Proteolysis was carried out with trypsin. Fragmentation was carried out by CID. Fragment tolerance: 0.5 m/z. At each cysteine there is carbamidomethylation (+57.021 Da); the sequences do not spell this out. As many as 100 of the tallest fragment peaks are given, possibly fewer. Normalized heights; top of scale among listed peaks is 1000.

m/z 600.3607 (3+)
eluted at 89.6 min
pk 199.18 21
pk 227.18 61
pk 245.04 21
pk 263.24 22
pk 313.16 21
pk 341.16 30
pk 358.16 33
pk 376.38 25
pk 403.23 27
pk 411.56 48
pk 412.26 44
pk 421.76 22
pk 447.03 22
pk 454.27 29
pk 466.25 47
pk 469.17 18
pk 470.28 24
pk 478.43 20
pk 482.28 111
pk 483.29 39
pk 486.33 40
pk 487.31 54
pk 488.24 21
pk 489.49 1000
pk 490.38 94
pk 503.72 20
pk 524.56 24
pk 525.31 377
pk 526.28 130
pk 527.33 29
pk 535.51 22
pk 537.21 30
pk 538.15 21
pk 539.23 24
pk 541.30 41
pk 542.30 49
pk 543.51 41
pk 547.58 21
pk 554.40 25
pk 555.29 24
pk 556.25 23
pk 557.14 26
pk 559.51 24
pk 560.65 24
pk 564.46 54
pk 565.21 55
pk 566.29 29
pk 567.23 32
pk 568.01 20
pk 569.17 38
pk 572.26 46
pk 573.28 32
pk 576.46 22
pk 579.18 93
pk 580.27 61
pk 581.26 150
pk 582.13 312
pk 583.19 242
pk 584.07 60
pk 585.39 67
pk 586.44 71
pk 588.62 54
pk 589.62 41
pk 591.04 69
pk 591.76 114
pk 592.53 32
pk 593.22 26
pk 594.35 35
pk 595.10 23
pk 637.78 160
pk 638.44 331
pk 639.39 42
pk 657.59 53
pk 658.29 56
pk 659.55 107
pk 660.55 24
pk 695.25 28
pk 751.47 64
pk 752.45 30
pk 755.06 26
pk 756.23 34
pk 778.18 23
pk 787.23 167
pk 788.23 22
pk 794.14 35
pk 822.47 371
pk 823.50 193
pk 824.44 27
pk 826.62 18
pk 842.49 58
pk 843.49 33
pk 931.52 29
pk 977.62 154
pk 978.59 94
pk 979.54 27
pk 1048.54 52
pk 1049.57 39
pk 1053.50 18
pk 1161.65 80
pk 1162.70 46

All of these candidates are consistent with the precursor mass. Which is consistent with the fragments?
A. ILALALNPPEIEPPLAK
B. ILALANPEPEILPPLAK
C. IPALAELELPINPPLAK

Answer: B

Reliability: 99%
Annotated peaks: 525.31 y5 | 638.44 y6 +L | 977.62 y9 +PEI | 489.49 y9^2 | 659.55 y12^2 +NPE | 787.23 y15^2 +ALA | 227.18 b2 +IL | 482.28 b5 +ALA | 822.47 b8 +NPE | 1048.54 b10 +PE | 1161.65 b11 +I | 581.26 b11^2 | 637.78 b12^2 +L | 199.18 a2 | 483.29 b5+i | 526.28 y5+i | 639.39 y6+i | 823.50 b8+i | 978.59 y9+i | 1049.57 b10+i | 1162.70 b11+i